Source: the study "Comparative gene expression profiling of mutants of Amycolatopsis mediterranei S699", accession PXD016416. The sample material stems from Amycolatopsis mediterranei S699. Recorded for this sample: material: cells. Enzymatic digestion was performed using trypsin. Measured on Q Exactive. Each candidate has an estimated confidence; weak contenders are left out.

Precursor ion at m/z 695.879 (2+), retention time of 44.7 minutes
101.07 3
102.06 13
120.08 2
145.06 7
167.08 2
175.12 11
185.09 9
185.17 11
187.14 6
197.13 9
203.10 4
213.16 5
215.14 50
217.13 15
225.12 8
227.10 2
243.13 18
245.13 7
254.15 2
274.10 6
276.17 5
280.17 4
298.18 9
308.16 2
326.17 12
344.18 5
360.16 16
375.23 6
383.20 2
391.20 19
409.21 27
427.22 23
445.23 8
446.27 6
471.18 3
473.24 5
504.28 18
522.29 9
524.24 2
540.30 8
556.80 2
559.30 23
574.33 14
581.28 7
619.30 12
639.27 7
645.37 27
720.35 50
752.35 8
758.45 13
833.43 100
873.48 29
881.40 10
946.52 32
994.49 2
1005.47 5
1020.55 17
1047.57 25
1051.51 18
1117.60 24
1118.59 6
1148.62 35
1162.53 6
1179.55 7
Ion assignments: y(1) +R at 175.12, y(4) +TVE at 504.28, y(5) +D at 619.30, y(6) +T at 720.35, y(7) +I at 833.43, y(8) +I at 946.52, y(9) +T at 1047.57, y(10) +T at 1148.62, b(2) +EI at 243.13, b(3) +T at 344.18, b(4) +T at 445.23, b(2)-H2O at 225.12, b(3)-H2O at 326.17, b(4)-H2O at 427.22, b(5)-H2O at 540.30, a(1) at 102.06, a(2) at 215.14, TT-H2O internal at 185.09, TT internal at 203.10
Leading candidate: EITTIITDTVER
Posterior probability: 0.90
Alternative assignments: none in contention
PTMs: none
Intensity explained: 52%
Organism: Amycolatopsis mediterranei
Looks chimeric with: IVQGLEIDDFSR/2 at m/z 696.36, with b(2) at 213.16, y(4) at 524.24, y(5) at 639.27, y(6) at 752.35, y(7) at 881.40, y(8) at 994.49, y(9) at 1051.51